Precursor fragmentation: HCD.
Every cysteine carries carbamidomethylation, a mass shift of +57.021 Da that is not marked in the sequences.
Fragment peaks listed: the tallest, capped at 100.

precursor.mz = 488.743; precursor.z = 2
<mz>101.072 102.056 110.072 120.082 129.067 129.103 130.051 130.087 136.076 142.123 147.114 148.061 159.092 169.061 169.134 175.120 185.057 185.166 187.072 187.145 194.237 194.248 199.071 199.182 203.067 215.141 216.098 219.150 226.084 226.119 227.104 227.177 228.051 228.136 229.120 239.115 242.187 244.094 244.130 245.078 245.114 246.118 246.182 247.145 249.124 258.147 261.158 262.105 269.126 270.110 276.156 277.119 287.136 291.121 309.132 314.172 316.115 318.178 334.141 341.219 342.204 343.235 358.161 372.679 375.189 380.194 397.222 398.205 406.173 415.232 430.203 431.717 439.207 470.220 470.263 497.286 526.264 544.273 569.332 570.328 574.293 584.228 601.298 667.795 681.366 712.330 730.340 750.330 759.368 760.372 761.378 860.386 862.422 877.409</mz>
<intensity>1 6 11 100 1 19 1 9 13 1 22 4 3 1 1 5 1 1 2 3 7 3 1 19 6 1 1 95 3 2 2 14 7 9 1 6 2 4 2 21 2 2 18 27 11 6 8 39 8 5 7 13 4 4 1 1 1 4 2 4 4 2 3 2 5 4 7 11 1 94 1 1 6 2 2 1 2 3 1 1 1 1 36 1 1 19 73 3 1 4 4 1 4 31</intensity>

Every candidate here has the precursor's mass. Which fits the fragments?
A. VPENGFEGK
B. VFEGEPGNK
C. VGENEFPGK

Option B.

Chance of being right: 99%
Assignments:
immonium E 102.06
immonium F 120.08
y1-H2O 129.10
y1-NH3 130.09
y1 147.11
int EG-H2O 169.06
int EG 187.07
a2 219.15
int EP 227.10
y2-NH3 244.13
b2 247.15
int FE-CO 249.12
y2 261.16
int PGN 269.13
int FE 277.12
int EGE 316.12
y3 318.18
int FEG 334.14
y4-H2O 397.22
y4-NH3 398.21
y4 415.23
y8-H2O++ 430.20
y8++ 439.21
y5-H2O 526.26
y5 544.27
y6 601.30
y7-H2O 712.33
y7 730.34
y8-NH3 860.39
y8 877.41